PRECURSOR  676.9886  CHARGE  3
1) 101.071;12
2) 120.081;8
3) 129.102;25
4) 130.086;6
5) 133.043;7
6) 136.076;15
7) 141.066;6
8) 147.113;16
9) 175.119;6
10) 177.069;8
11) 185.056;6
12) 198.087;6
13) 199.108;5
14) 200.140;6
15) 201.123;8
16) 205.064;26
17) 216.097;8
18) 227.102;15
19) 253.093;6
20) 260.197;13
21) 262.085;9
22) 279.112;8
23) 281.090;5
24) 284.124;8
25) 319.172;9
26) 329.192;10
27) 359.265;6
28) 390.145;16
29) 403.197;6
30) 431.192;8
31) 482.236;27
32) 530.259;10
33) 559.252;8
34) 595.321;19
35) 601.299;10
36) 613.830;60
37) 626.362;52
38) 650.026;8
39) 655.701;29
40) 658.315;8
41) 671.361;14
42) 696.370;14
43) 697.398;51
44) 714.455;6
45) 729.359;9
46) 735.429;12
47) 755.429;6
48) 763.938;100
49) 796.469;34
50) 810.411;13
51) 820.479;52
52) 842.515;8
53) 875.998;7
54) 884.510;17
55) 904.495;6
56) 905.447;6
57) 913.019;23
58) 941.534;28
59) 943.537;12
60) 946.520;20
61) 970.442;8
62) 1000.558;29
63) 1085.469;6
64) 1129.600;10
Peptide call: NN[Deamidated]GAKPFLTDC[Carbamidomethyl]NTLYSGR [70%]; or N[Deamidated]NGAKPFLTDC[Carbamidomethyl]NTLYSGR [15%]; or other [15%]
The peaks do not settle the modification site.
Assigned peaks (first sequence):
1) 101.071;12 "?"
2) 120.081;8 "imm. F"
3) 129.102;25 "?"
4) 130.086;6 "?"
5) 133.043;7 "imm. C(cam)"
6) 136.076;15 "imm. Y"
7) 141.066;6 "?"
8) 147.113;16 "?"
9) 175.119;6 "y1"
10) 177.069;8 "?"
11) 185.056;6 "?"
12) 198.087;6 "?"
13) 199.108;5 "?"
14) 200.140;6 "?"
15) 201.123;8 "?"
16) 205.064;26 "?"
17) 216.097;8 "?"
18) 227.102;15 "?"
19) 253.093;6 "?"
20) 260.197;13 "?"
21) 262.085;9 "?"
22) 279.112;8 "?"
23) 281.090;5 "?"
24) 284.124;8 "?"
25) 319.172;9 "y3"
26) 329.192;10 "?"
27) 359.265;6 "?"
28) 390.145;16 "?"
29) 403.197;6 "?"
30) 431.192;8 "?"
31) 482.236;27 "y4"
32) 530.259;10 "b10(2+)"
33) 559.252;8 "?"
34) 595.321;19 "y5"
35) 601.299;10 "?"
36) 613.830;60 "?"
37) 626.362;52 "?"
38) 650.026;8 "?"
39) 655.701;29 "?"
40) 658.315;8 "?"
41) 671.361;14 "?"
42) 696.370;14 "y6"
43) 697.398;51 "?"
44) 714.455;6 "?"
45) 729.359;9 "?"
46) 735.429;12 "?"
47) 755.429;6 "?"
48) 763.938;100 "?"
49) 796.469;34 "?"
50) 810.411;13 "y7"
51) 820.479;52 "?"
52) 842.515;8 "?"
53) 875.998;7 "?"
54) 884.510;17 "?"
55) 904.495;6 "?"
56) 905.447;6 "?"
57) 913.019;23 "?"
58) 941.534;28 "?"
59) 943.537;12 "?"
60) 946.520;20 "?"
61) 970.442;8 "y8"
62) 1000.558;29 "?"
63) 1085.469;6 "y9"
64) 1129.600;10 "?"

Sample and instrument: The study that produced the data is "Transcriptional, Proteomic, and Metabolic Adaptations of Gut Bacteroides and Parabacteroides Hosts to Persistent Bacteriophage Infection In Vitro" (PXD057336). enzyme=trypsin. Instrument: Orbitrap Exploris 480; fragmentation: HCD.